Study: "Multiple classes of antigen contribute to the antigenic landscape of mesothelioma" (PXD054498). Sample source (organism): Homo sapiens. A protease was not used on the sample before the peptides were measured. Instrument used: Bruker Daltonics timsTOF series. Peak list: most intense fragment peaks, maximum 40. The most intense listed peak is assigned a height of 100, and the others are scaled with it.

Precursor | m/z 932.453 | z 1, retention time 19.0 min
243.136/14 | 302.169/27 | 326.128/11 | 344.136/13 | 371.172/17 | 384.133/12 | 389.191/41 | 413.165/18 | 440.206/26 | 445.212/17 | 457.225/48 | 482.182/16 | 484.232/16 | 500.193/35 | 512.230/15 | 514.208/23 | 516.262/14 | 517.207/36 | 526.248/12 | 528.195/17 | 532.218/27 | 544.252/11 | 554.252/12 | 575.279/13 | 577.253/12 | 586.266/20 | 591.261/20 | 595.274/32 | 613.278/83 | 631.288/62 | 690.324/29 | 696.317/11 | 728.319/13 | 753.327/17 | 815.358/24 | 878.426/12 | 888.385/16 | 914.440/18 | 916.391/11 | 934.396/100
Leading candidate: IEVDSSPSV (99%)
PTMs: none | Cleavages seen: 7 of 8 | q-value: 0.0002 | Precursor neutral mass: 931.446 Da | Order not shown by the fragments: I1-E2
Marked peaks:
b2 243.136
y3 302.169
EVD-H2O internal 326.128
EVD internal 344.136
y4 389.191
b4 457.225
a5 516.262
b5-H2O 526.248
b5 544.252
y6 591.261
b6-H2O 613.278
b6 631.288
y7 690.324
b7 728.319
b8 815.358
prec-H2O 914.440